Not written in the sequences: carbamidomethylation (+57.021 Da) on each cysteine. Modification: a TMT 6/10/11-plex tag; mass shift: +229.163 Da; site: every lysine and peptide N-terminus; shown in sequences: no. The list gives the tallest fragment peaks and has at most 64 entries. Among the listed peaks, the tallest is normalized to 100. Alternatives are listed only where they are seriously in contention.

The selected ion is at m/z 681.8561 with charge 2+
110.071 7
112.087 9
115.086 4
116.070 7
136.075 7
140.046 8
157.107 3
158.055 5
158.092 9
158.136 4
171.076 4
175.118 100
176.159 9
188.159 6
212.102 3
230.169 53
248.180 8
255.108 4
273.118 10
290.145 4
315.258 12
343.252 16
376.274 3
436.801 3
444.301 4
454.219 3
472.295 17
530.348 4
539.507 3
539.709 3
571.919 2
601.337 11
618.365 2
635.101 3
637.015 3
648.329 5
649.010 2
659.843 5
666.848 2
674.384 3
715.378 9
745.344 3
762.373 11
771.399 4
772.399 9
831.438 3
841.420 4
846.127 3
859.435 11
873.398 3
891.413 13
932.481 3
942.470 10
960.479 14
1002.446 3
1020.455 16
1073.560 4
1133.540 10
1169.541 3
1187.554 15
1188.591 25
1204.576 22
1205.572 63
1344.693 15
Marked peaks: 175.12 -> y1; 290.15 -> y2; 648.33 -> y6; 762.37 -> y7; 891.41 -> y8; 1020.46 -> y9; 343.25 -> b1; 472.30 -> b2; 601.34 -> b3; 715.38 -> b4; 772.40 -> b5; 859.44 -> b6; 960.48 -> b7; 1073.56 -> b8; 1188.59 -> b9; 157.11 -> y1-H2O; 158.09 -> y1-NH3; 273.12 -> y2-NH3; 745.34 -> y7-NH3; 873.40 -> y8-H2O; 1002.45 -> y9-H2O; 841.42 -> b6-H2O; 942.47 -> b7-H2O; 315.26 -> a1; 444.30 -> a2; 831.44 -> a6; 932.48 -> a7; 112.09 -> imm(R-NH3); 230.17 -> cleaved tag
Sequences that fit:
  LEENGSTLDR (prob. 0.99)
Molecular formula: C53[13C]4H96N15[15N]O22
Precursor error: -1.0 ppm
Share of listed intensity explained: 61%
Backbone bonds with an ion: 9 of 9
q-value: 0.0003
Protein's organism: Nematostella vectensis
Precursor neutral mass: 1361.698 Da

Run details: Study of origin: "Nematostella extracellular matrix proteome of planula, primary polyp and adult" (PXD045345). Source organism: Nematostella vectensis. The protease here was trypsin. The spectra were recorded on Q Exactive.